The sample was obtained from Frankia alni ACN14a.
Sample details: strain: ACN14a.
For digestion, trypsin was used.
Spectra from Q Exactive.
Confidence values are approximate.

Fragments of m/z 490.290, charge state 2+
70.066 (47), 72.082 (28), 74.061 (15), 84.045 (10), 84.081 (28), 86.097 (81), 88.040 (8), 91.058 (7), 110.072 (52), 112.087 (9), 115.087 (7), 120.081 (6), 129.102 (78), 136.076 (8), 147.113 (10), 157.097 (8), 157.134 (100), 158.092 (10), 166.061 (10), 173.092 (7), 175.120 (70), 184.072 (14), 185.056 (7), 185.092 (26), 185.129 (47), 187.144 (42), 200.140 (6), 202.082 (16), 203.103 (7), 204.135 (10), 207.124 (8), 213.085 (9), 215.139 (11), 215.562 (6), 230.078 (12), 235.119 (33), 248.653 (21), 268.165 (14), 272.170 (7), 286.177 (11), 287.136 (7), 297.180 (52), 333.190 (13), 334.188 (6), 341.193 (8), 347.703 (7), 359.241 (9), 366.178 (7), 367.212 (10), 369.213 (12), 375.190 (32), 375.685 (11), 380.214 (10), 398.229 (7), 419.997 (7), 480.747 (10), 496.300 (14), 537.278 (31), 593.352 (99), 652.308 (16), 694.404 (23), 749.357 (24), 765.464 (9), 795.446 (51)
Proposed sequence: ALTTPHAIR [99%]
Modifications: none
Bond coverage: 6 of 8
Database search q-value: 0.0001
Source protein: PPM-type phosphatase domain-containing protein (FRAAL6686, Q0RB79)
Protein positions: 359-367
Observed mass: 978.565 Da
Order not shown by the fragments: A1-L2, A7-I8
Annotation: 175.120 (y(1)); 359.241 (y(3)); 496.300 (y(4)); 248.653 (y(4)^2); 593.352 (y(5)); 297.180 (y(5)^2); 694.404 (y(6)); 347.703 (y(6)^2); 795.446 (y(7)); 398.229 (y(7)^2); 185.129 (b(2)); 286.177 (b(3)); 158.092 (y(1)-NH3); 268.165 (b(3)-H2O); 369.213 (b(4)-H2O); 157.134 (a(2)); 185.092 (TT-H2O internal); 187.144 (LT-CO internal); 203.103 (TT internal); 207.124 (PH-CO internal); 215.139 (LT internal); 235.119 (PH internal); 70.066 (imm(P)); 74.061 (imm(T)); 86.097 (imm(L/I)); 110.072 (imm(H)); 112.087 (imm(R-NH3))
Another precursor seems to contribute: NDPDGFASR, 2+, precursor 489.72. Ions: 230.078 (b(2)); 333.190 (y(3)); 537.278 (y(5)); 652.308 (y(6)); 749.357 (y(7))